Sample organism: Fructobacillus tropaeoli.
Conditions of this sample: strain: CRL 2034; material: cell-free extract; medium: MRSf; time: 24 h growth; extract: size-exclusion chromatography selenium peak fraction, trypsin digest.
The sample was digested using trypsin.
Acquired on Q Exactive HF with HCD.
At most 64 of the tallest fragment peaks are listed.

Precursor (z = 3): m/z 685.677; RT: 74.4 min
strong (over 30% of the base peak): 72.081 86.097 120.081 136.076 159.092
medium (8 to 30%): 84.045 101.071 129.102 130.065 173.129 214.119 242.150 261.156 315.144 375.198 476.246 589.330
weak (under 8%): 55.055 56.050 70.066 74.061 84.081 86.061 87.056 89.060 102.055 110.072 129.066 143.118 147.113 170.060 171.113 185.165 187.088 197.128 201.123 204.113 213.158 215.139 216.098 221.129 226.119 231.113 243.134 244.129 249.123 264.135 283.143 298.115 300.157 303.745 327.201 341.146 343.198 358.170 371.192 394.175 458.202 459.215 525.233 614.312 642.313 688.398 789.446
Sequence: AGLEGDVWQYFTVLTNNK
P(correct): 0.99
Molecular formula: C94H139N23O29; Calculated mass: 2054.0109 Da; Bond coverage: 11 of 17; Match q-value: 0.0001; Protein: GMP synthase [glutamine-hydrolyzing] (guaA, A0ABN9YSB5); Position in protein: 426-443
Peak annotations: 72.081 immonium V | 74.061 y1²⁺ | 84.045 immonium E-H2O | 84.081 immonium K-NH3 | 86.097 immonium L/I | 87.056 immonium N | 101.071 a2 | 102.055 immonium E | 120.081 immonium F | 129.066 b2 | 129.102 y1-H2O | 136.076 immonium Y | 143.118 GL-CO internal | 147.113 y1 | 159.092 immonium W | 171.113 GL internal | 173.129 TV-CO internal | 185.165 VL-CO internal | 197.128 LT-H2O internal | 201.123 TV internal | 213.158 VL internal | 215.139 LT internal | 216.098 TN internal | 221.129 FT-CO internal | 231.113 FT-H2O internal | 242.150 b3 | 243.134 LE internal | 244.129 y2-NH3 | 249.123 FT internal | 261.156 y2 | 300.157 GLE internal | 315.144 WQ internal | 343.198 a4 | 358.170 y3-NH3 | 371.192 b4 | 375.198 y3 | 458.202 GDVW internal | 459.215 y4-NH3 | 476.246 y4 | 525.233 b6-H2O | 589.330 y5 | 614.312 a7 | 642.313 b7 | 688.398 y6 | 789.446 y7